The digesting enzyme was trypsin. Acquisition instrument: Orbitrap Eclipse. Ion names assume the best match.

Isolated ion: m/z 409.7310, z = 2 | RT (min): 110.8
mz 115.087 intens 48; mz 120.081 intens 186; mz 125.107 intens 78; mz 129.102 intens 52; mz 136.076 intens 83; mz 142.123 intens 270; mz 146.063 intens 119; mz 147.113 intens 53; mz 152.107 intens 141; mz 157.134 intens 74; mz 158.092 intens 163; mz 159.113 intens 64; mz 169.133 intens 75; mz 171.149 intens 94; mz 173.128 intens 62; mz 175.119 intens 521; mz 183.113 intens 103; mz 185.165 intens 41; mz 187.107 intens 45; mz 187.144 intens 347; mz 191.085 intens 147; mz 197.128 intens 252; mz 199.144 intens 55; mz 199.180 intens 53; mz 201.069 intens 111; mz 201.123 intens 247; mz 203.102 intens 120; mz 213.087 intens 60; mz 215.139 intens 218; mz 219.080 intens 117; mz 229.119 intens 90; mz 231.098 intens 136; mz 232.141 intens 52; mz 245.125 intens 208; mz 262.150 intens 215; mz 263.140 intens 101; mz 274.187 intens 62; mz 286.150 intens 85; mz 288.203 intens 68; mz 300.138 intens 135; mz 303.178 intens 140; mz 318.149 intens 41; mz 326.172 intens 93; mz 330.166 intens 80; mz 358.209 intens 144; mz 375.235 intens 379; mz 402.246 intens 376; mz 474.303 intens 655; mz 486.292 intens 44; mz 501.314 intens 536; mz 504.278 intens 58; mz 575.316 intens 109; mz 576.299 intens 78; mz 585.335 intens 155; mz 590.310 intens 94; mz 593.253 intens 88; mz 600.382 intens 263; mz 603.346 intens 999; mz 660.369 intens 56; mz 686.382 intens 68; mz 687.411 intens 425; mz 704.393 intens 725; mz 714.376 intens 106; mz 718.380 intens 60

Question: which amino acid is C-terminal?
Arginine, i.e. R.

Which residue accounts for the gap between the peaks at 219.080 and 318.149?
The residue matching the gap of 99.069 is valine (V), residue mass 99.068.

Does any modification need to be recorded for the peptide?
No, there is none to report.

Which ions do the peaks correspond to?
175.119 -> y1 +R; 232.141 -> y2 +G; 303.178 -> y3 +A; 402.246 -> y4 +V; 501.314 -> y5 +V; 600.382 -> y6 +V; 687.411 -> y7 +S; 219.080 -> b2 +MS; 318.149 -> b3 +V; 158.092 -> y1-NH3; 286.150 -> y3-NH3; 201.069 -> b2-H2O; 300.138 -> b3-H2O; 191.085 -> a2

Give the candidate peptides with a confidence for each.
MSVVVAGR
How sure: 99%
Probable second peptide in the scan: LTEVLSR (2+), giving 215.139 -> b2; 262.150 -> y2; 375.235 -> y3; 474.303 -> y4; 603.346 -> y5; 704.393 -> y6